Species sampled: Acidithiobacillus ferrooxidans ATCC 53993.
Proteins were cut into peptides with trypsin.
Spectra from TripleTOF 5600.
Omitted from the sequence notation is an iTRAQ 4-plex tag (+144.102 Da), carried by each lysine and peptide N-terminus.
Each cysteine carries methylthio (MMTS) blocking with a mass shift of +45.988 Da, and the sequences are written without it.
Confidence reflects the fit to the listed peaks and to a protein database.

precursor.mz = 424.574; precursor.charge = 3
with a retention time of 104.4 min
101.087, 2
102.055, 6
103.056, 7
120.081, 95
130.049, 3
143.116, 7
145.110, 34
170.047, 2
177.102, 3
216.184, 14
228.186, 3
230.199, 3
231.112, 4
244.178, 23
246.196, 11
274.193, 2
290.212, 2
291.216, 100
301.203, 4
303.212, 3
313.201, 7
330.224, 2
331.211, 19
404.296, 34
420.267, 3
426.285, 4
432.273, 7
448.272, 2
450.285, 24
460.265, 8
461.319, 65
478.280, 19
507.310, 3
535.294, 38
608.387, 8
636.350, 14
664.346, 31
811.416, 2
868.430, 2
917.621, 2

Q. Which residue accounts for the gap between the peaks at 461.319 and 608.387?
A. gap=147.068; residue=phenylalanine (F); residue mass=147.068

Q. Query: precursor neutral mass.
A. In daltons, 1270.700, from (m/z − 1.00728) × 3.

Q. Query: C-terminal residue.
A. Lysine [K].

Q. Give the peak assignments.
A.
m/z 291.216: y1
m/z 120.081: F immonium
m/z 461.319: y3
m/z 535.294: b4
m/z 404.296: y2
m/z 145.110: intact tag
m/z 664.346: b5
m/z 450.285: a3
m/z 244.178: b1
m/z 478.280: b3
m/z 331.211: b2
m/z 216.184: a1
m/z 636.350: a5
m/z 608.387: y4
m/z 460.265: b3-H2O
m/z 313.201: b2-H2O
m/z 102.055: E immonium
m/z 303.212: a2
m/z 274.193: y1-NH3
m/z 811.416: b6
m/z 868.430: b7

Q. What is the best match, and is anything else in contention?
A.
1. VSFGEFGLK (confidence 99%)